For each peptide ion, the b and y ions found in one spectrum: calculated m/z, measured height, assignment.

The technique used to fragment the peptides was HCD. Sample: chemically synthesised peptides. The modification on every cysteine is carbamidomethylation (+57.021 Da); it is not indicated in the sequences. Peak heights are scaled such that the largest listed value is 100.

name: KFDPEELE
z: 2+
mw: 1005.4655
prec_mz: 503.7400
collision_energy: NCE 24
mass: [148.060, 261.145, 276.171, 309.150, 373.671, 390.187, 391.198, 430.213, 488.250, 519.230, 616.282, 617.293, 731.309, 746.336, 859.420]
RelativeIntensity: [100, 43, 2, 2, 8, 2, 23, 2, 2, 1, 11, 15, 2, 76, 53]
annotation: ["y(1)", "y(2)", "b(2)", "b(5)++", "b(6)++", "y(3)", "b(3)", "b(7)++", "b(4)", "y(4)", "y(5)", "b(5)", "y(6)", "b(6)", "b(7)"]

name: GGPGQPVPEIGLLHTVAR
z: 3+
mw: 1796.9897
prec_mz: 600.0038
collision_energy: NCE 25
mass: [175.119, 212.103, 269.124, 292.169, 345.224, 397.183, 433.764, 446.272, 490.306, 583.331, 593.304, 603.354, 652.888, 696.415, 701.414, 765.444, 793.954, 866.521, 1205.700]
RelativeIntensity: [3, 2, 6, 2, 1, 30, 1, 3, 3, 4, 2, 80, 4, 3, 100, 3, 2, 4, 7]
annotation: ["y(1)", "b(3)", "b(4)", "y(5)++", "y(3)", "b(5)", "y(8)++", "y(4)", "y(9)++", "y(5)", "b(7)", "y(11)++", "y(12)++", "y(6)", "y(13)++", "y(14)++", "y(15)++", "y(8)", "y(11)"]

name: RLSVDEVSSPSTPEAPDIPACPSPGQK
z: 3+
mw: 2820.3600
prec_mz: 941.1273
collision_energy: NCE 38
mass: [147.113, 270.192, 275.171, 332.193, 350.685, 387.184, 429.246, 456.293, 471.229, 516.278, 571.320, 613.330, 633.811, 700.362, 773.361, 799.431, 844.398, 886.463, 941.451, 973.495, 1054.535, 1157.580, 1169.562, 1258.627, 1266.615, 1337.652, 1484.723, 1555.760, 1563.747, 1767.840]
RelativeIntensity: [6, 2, 4, 9, 3, 3, 91, 3, 6, 11, 45, 66, 2, 37, 20, 16, 7, 13, 100, 33, 11, 9, 3, 16, 24, 4, 12, 6, 2, 4]
annotation: ["y(1)", "b(2)", "y(2)", "y(3)", "b(6)++", "y(7)++", "y(4)", "b(4)", "y(9)++", "y(5)", "b(5)", "y(6)", "y(12)++", "b(6)", "y(7)", "b(7)", "y(8)", "b(8)", "y(9)", "b(9)", "y(10)", "b(11)", "y(11)", "b(12)", "y(12)", "y(13)", "b(14)", "b(15)", "y(15)", "b(17)"]

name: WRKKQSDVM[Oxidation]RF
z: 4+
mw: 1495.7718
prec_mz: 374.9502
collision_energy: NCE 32
mass: [166.086, 235.115, 284.649, 300.192, 310.503, 322.187, 343.188, 364.222, 407.738, 465.251, 469.223, 471.283, 514.785, 568.291, 599.378, 814.468]
RelativeIntensity: [9, 3, 8, 8, 13, 56, 13, 13, 32, 93, 100, 10, 21, 10, 11, 3]
annotation: ["y(1)", "y(3)++", "y(4)++", "b(4)++", "b(7)+++", "y(2)", "b(2)", "b(5)++", "b(6)++", "b(7)++", "y(3)", "b(3)", "b(8)++", "y(4)", "b(4)", "b(6)"]

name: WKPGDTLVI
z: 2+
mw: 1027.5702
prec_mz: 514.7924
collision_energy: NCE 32
mass: [132.102, 231.170, 315.182, 343.169, 685.330, 714.403, 798.414, 897.483]
RelativeIntensity: [77, 59, 22, 7, 38, 14, 100, 27]
annotation: ["y(1)", "y(2)", "b(2)", "b(6)++", "b(6)", "y(7)", "b(7)", "b(8)"]

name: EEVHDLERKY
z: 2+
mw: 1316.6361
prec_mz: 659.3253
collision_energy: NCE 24
mass: [182.081, 259.092, 310.176, 358.161, 466.277, 480.749, 495.220, 504.741, 530.283, 568.788, 594.804, 595.320, 610.247, 708.404, 723.331, 823.431, 852.373, 960.490, 1008.474, 1059.558]
RelativeIntensity: [1, 29, 9, 5, 20, 100, 18, 3, 84, 78, 18, 19, 16, 27, 4, 38, 6, 23, 3, 5]
annotation: ["y(1)", "b(2)", "y(2)", "b(3)", "y(3)", "y(7)++", "b(4)", "b(8)++", "y(8)++", "b(9)++", "y(9)++", "y(4)", "b(5)", "y(5)", "b(6)", "y(6)", "b(7)", "y(7)", "b(8)", "y(8)"]